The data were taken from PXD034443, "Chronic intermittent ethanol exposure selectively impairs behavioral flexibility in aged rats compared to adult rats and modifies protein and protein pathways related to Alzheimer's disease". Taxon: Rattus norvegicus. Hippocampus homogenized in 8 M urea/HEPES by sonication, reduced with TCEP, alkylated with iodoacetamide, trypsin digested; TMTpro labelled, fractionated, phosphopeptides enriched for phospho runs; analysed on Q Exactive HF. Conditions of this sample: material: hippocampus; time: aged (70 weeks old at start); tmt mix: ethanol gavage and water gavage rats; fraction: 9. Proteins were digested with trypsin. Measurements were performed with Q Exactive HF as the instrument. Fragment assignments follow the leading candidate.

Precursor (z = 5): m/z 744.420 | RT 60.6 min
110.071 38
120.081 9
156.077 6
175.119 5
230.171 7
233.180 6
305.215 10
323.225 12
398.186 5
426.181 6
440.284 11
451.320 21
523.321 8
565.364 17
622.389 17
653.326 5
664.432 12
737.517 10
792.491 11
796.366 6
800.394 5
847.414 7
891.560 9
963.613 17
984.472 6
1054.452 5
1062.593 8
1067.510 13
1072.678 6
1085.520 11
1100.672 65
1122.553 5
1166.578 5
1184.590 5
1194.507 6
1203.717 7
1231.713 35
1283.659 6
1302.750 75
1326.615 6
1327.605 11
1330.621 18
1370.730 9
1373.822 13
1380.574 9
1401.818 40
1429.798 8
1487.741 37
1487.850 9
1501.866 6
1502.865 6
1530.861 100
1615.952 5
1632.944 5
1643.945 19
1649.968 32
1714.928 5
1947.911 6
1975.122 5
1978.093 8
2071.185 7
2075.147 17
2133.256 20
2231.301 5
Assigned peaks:
451.320 y_1
565.364 y_2
664.432 y_3
792.491 y_4
891.560 y_5
1649.968 y_12
1978.093 y_15
2075.147 y_16
737.517 b_1
963.613 b_3
1100.672 b_4
1231.713 b_5
1302.750 b_6
1401.818 b_7
1530.861 b_8
1643.945 b_9
1632.944 y_12-17
1072.678 a_4
1203.717 a_5
1373.822 a_7
1502.865 a_8
1615.952 a_9
426.181 int(PPAC[Carbamidomethyl])
110.071 immonium H
305.215 cleaved tag
Likeliest peptide: [TMTpro]-K[TMTpro]PEHMAVEIPPAC[Carbamidomethyl]PPLNHTVVQVNK[TMTpro] 99%
Chemical formula: C148[13C]21H276N38[15N]6O44S2; Theoretical neutral mass: 3717.0680 Da; Explained intensity: 63%; Bonds covered: 15 of 24; Protein match: Voltage-dependent P/Q-type calcium channel subunit alpha-1A (Cacna1a, P54282); Residues: 1115-1139